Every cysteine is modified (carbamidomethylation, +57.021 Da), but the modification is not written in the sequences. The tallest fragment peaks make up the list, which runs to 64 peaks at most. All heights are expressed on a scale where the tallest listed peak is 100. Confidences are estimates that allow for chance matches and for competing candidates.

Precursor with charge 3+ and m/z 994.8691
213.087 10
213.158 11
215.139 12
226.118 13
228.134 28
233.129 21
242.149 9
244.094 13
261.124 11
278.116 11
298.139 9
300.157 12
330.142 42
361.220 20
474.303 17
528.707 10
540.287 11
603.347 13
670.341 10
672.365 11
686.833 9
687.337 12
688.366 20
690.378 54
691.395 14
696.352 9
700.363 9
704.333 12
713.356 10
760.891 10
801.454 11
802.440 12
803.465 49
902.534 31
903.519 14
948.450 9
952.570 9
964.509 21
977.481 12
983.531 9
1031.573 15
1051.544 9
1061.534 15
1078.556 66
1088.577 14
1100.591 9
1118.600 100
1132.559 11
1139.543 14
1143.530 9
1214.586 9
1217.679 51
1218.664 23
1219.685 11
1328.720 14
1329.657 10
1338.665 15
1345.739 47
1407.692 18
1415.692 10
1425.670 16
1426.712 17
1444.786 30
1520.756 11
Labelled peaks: y3 +SVR (361.220); y4 +L (474.303); y5 +E (603.347); y6 +S (690.378); y7 +L (803.465); y8 +V (902.534); y9 +E (1031.573); y10 +S (1118.600); y11 +V (1217.679); y12 +Q (1345.739); y13 +V (1444.786); b6 (688.366); b7 +I (801.454); b8 +Y (964.509); b9 +N (1078.556); b11 +PY (1338.665); b12++ +S (713.356); y6-H2O (672.365); y10-H2O (1100.591); y12-NH3 (1328.720); b9-NH3 (1061.534); b12-H2O (1407.692); b13-H2O (1520.756); b13-H2O++ (760.891); int(LV) (213.158); int(VQ) (228.134); int(PY-CO) (233.129); int(PY) (261.124); int(YN) (278.116)
What it could be:
  KSLVMEIYNPYSIVQVSEVLSELSVR, secure
Theoretical neutral mass: 2981.5784 Da
Precursor error: +2.4 ppm
Intensity explained: 63%
Backbone bonds with an ion: 17 of 25
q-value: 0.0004
Residues whose order the peaks leave open: K1-E6, P10-Y11, S24-R26

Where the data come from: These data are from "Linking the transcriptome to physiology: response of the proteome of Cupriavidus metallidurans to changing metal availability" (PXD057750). Biological source: Cupriavidus metallidurans CH34. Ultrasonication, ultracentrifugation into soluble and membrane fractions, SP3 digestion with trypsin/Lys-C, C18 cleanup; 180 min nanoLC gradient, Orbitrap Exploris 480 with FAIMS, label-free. Sample details: medium: Tris-buffered mineral salt medium with sodium gluconate. The protease here was trypsin. Mass spectrometer: Orbitrap Exploris 480. Fragmentation method: HCD.